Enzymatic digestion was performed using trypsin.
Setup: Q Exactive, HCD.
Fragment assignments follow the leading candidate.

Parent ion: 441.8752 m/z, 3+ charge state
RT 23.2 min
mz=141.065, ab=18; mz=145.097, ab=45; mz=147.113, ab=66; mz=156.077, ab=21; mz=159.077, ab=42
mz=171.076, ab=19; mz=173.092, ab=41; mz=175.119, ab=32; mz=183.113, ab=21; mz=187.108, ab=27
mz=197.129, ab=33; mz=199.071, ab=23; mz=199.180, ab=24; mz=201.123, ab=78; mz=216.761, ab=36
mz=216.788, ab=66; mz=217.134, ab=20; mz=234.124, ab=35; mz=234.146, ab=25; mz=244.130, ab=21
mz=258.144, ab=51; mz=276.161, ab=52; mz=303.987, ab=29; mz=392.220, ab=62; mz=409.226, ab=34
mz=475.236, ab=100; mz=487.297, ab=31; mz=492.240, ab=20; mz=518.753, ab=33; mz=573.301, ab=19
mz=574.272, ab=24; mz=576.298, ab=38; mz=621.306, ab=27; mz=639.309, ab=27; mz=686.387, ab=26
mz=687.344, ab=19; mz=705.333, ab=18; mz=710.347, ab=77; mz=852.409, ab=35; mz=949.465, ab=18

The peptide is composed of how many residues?
The peptide has 12 residues.

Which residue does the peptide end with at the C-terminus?
It is lysine (K).

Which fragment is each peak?
y1 147.113, y5 576.298, y7 852.409, y8 949.465, y8(2+) 475.236, y9(2+) 518.753, b2 159.077, y2-18 258.144, y10-18(2+) 574.272, b2-18 141.065

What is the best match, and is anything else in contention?
#1 GTESPFEGKDEK | 0.99